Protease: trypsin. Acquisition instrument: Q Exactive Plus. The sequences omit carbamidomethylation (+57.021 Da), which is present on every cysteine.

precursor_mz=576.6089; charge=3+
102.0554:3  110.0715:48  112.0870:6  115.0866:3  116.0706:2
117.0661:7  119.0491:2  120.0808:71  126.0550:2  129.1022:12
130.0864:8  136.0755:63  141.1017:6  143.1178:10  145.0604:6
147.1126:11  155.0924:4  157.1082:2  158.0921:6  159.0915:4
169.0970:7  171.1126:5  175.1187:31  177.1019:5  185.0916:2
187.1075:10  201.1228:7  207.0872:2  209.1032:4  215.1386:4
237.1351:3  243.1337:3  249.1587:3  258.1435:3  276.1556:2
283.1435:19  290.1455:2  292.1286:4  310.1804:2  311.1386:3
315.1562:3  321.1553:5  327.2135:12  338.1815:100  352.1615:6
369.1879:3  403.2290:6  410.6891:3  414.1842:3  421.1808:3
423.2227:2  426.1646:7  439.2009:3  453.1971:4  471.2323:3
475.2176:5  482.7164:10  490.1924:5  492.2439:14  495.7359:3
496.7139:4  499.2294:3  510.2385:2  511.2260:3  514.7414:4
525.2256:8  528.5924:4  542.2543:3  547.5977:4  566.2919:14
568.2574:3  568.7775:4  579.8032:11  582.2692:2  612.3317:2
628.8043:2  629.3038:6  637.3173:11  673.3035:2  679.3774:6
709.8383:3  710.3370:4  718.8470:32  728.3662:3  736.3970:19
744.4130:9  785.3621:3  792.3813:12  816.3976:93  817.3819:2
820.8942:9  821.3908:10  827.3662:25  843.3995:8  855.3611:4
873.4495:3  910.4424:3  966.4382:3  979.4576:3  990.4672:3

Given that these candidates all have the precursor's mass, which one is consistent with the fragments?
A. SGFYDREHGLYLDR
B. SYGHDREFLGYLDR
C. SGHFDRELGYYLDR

Answer: A

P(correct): 99%
Labelled peaks: 102.0554 = imm(E) | 110.0715 = imm(H) | 112.0870 = imm(R-NH3) | 117.0661 = a2 | 120.0808 = imm(F) | 136.0755 = imm(Y) | 143.1178 = int. GL-CO | 145.0604 = b2 | 157.1082 = y1-H2O | 158.0921 = y1-NH3 | 171.1126 = int. GL | 175.1187 = y1 | 283.1435 = int. FY-CO | 290.1455 = y2 | 292.1286 = b3 | 311.1386 = int. FY | 403.2290 = y3 | 426.1646 = int. FYD | 471.2323 = int. HGLY | 496.7139 = b8^2 | 525.2256 = b9^2 | 528.5924 = y12^3 | 547.5977 = y13^3 | 566.2919 = y4 | 579.8032 = y9^2 | 582.2692 = int. FYDR | 628.8043 = y10-NH3^2 | 637.3173 = y10^2 | 679.3774 = y5 | 709.8383 = y11-H2O^2 | 710.3370 = y11-NH3^2 | 718.8470 = y11^2 | 736.3970 = y6 | 792.3813 = y12^2 | 820.8942 = y13^2 | 821.3908 = y13^2 13C | 827.3662 = a7 | 855.3611 = b7 | 873.4495 = y7